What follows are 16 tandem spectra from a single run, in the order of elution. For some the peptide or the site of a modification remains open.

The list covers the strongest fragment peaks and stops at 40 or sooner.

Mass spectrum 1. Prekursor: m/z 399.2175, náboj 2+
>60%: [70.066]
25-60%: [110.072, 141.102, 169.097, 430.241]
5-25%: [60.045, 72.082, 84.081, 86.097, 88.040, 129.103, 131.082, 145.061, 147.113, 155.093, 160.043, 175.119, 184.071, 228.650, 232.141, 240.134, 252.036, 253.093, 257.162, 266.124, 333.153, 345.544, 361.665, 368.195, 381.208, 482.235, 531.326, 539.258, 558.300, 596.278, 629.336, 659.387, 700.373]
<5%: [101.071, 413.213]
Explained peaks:
imm S 60.05
imm P 70.07
imm Q 101.07
a2 141.10
b2 169.10
y1 175.12
b3 240.13
b4 368.20
y4-NH3 413.21
y4 430.24
y5 558.30
y6 629.34
y7 700.37
Peptide matches: {"PAAQPSAR": 0.99}

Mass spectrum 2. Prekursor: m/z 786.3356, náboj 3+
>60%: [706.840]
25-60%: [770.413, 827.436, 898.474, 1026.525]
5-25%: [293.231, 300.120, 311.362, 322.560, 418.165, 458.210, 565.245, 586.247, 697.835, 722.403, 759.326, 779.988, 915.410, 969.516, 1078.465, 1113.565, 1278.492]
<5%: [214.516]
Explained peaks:
b5-H2O++ 300.12
y9++ 458.21
y5 565.25
y7 759.33
p-H2O+++ 779.99
y9 915.41
y10 1078.47
b12 1278.49
Peptide matches: {"ERDSELSDSDSGYGVGHSESDK selected as M+1": 0.60}

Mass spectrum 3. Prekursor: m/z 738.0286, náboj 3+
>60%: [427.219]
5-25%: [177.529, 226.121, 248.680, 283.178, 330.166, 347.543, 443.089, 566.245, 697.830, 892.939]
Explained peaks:
internal PGK 283.18
y3 330.17
y4 427.22
b19++ 892.94
Peptide matches: {"GSSLPGKPSSPHSGQDPPAPPVD selected as M+1": 0.60}

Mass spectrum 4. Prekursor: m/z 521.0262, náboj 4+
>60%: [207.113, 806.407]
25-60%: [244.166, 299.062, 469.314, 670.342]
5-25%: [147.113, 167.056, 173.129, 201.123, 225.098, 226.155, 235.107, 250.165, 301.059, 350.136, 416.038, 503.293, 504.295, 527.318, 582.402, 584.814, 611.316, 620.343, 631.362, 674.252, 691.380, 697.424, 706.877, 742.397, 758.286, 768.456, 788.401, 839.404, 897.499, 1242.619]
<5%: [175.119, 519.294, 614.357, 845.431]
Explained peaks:
y1 147.11
y2-H2O 226.16
y2 244.17
y4 469.31
b5 527.32
y5 582.40
b6 614.36
y12++ 670.34
y6 697.42
b7 742.40
y7 768.46
y8 897.50
y11 1242.62
Peptide matches: {"LKN[+0.9840]GLSQPSEEEADIPKPK": 0.95}

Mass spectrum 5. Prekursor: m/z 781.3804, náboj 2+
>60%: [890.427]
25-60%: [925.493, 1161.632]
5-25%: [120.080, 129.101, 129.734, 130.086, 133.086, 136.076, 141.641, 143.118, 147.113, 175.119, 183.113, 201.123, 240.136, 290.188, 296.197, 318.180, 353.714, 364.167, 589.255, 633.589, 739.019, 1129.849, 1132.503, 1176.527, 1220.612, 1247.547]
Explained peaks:
y1-H2O 129.10
y1-NH3 130.09
y1 147.11
b2-H2O 183.11
b2 201.12
b3-H2O 296.20
y3 364.17
y8 890.43
y11 1176.53
y12 1247.55
Peptide matches: {"VTLADGNPLGC[+57.0215]VC[+57.0215]GK selected as M+1": 0.90}

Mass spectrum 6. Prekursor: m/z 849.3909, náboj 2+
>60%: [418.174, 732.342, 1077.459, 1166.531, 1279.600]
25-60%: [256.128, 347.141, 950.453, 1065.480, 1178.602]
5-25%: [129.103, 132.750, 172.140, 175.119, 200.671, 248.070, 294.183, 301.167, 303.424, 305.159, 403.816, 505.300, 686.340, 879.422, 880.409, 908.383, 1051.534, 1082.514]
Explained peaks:
y1 175.12
b2 248.07
b3 347.14
b4 418.17
y6 732.34
y7 879.42
y8 950.45
y9 1065.48
y10 1166.53
y11 1279.60
Peptide matches: {"SC[+57.0215]VAITDAFPQNMSR selected as M+1": 0.90}

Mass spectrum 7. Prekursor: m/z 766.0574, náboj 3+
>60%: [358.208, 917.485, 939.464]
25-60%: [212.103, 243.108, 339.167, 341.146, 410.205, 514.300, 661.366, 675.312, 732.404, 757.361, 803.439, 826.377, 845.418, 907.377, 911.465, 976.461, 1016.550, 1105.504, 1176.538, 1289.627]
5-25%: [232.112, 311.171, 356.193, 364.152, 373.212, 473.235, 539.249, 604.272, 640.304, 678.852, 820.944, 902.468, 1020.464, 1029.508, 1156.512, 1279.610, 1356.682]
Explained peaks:
internal PNE 341.15
internal VNAA 356.19
y4 514.30
b12++ 640.30
y5 661.37
y12++ 678.85
y6 732.40
y7 803.44
b8 826.38
a9 911.47
y8 917.49
b9 939.46
y9 1016.55
b12 1279.61
y12 1356.68
Peptide matches: {"GNDGRPTQLPNEVNAAFPLER selected as M+1": 0.90}

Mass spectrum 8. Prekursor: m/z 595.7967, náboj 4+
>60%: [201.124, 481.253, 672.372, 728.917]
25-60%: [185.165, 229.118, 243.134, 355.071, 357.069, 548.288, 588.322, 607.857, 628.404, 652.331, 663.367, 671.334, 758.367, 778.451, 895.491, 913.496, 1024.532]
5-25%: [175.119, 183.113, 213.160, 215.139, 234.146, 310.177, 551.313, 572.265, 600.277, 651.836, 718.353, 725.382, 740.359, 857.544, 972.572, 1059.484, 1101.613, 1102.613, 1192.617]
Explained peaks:
y1 175.12
y9++ 548.29
b5 572.27
y4 588.32
y11-H2O++ 651.84
y11-NH3++ 652.33
b6 671.33
y12++ 718.35
y5 725.38
b7-H2O 740.36
b7 758.37
y7 895.49
y8 1024.53
b9 1059.48
y10 1192.62
Peptide matches: {"KENAEVSWDQPAEGLHNWIR selected as M+1": 0.99}

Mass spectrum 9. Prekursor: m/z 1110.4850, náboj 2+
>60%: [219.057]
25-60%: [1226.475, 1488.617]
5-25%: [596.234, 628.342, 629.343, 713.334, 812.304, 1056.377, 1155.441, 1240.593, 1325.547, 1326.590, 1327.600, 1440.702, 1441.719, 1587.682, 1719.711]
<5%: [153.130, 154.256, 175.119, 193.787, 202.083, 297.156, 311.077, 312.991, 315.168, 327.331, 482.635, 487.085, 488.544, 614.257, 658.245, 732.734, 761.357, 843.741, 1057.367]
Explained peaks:
y1 175.12
b2 202.08
b3-H2O 297.16
b3 315.17
y4 596.23
b6-NH3 614.26
b7-NH3 713.33
y6 812.30
y8 1056.38
y9 1155.44
y10 1226.48
y11 1325.55
y12 1488.62
y13 1587.68
Peptide matches: {"NSLGQMVYVAVEDTDC[+57.0215]C[+57.0215]TR selected as M+2": 0.98}

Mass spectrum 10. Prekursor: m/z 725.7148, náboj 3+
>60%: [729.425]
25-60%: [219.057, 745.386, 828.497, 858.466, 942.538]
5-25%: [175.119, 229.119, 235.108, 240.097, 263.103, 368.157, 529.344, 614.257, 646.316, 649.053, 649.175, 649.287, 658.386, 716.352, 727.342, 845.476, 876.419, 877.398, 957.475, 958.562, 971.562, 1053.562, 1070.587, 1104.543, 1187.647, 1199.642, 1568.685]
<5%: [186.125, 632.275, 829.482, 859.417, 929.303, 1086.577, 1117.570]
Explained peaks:
y1 175.12
internal VE 229.12
b2-NH3 240.10
b3-NH3 368.16
y4 529.34
b5-NH3 632.28
b5 649.29
y5 658.39
y6 729.43
y7 828.50
b7 876.42
y8 942.54
b8-H2O 957.48
y9-NH3 1053.56
y9 1070.59
b9 1104.54
y10 1199.64
Peptide matches: {"QQQYTLNVEQNVAEQLLR selected as M+1": 0.99}

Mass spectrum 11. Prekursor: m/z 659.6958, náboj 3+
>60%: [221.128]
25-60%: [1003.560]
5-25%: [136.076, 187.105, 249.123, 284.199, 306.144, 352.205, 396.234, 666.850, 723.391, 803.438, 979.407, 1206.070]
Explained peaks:
y2-NH3 187.11
a2 221.13
b2 249.12
internal GLI 284.20
b3 306.14
y12++ 666.85
y13++ 723.39
y7 803.44
y9 1003.56
Peptide matches: {"TFGLILDDVSLTHLTFGK": 0.90}

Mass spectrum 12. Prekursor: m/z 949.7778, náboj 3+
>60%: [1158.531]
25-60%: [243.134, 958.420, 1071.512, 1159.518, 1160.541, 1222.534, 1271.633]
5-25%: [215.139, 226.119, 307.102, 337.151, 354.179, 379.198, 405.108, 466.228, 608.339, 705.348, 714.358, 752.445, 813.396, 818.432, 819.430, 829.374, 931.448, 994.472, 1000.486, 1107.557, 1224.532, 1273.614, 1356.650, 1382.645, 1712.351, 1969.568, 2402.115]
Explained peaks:
a2 215.14
internal PQ 226.12
b2 243.13
internal PQQ 354.18
y3 379.20
internal C[+57.0215]ED 405.11
y4 466.23
b6 705.35
y6 714.36
b7 818.43
b7 iso1 819.43
y7 829.37
y8 958.42
y9 1071.51
y10 1158.53
b10 1222.53
y11 1271.63
y12-NH3 1382.65
Peptide matches: {"LELADYLC[+57.0215]EDPQQLSLEDTFSTMK selected as M+1": 0.85, "LELADYLC[+57.0215]EDPQ[+0.9840]QLSLEDTFSTMK": 0.05, "LELADYLC[+57.0215]EDPQQ[+0.9840]LSLEDTFSTMK": 0.05}

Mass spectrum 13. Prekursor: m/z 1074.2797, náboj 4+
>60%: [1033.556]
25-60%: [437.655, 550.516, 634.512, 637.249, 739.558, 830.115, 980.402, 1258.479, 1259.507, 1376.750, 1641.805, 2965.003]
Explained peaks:
y5 637.25
y8 980.40
b18++ 1033.56
y10 1258.48
Peptide matches: {"TQLEHILLRPDTYIGSVEPLTQLMWVYDEDVGMNC[+57.0215]R selected as M+2": 0.60}

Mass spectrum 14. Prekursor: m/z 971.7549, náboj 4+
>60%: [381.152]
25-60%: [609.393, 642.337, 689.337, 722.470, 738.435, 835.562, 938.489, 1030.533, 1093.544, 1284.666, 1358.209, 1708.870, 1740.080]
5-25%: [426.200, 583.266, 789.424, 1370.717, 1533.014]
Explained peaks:
internal PVEGEA 583.27
b6 609.39
y12++ 642.34
y6 689.34
b7 722.47
b8 835.56
y9 1030.53
y13 1370.72
Peptide matches: {"LLPAITLLEPVEGEAAEELSQC[+57.0215]FSPGVIEVEEVQGK selected as M+3": 0.60}

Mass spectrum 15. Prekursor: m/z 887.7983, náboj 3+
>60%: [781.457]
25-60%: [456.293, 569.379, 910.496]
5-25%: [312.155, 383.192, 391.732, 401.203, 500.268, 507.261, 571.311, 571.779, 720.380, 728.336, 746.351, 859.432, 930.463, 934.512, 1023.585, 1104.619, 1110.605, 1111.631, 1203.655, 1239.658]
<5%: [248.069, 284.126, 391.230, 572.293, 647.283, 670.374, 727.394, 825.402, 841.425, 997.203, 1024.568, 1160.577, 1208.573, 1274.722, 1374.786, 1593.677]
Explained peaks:
b2 248.07
y7++ 391.23
y7++ iso1 391.73
y4 456.29
y5 569.38
b7 647.28
b8-H2O 728.34
b8 746.35
y7 781.46
b9-H2O 841.43
b9 859.43
y8 910.50
b10 930.46
y9 1023.59
y10 1110.61
b12 1160.58
y11 1239.66
Peptide matches: {"SC[+57.0215]GASALVLATEFLESLEPDLPALR selected as M+2": 0.99}

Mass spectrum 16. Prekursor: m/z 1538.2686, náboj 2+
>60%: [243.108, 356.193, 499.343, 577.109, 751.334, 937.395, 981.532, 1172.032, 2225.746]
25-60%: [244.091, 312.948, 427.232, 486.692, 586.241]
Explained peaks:
b2 243.11
internal NE 244.09
b3 356.19
b4 427.23
y6 751.33
y7 937.40
b9-H2O 981.53
Peptide matches: {"NQLALATWTIQGVANALSGDIWNIDNEF selected as M+1": 0.55}

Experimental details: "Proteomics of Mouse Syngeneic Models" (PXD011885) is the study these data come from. The origin of the sample is Mus musculus. Sample conditions: strain: EMT6; tumor type: breast cancer; extract: membrane-enriched fraction. Proteolysis: trypsin. The instrument in this experiment was Q Exactive; ions were fragmented by HCD.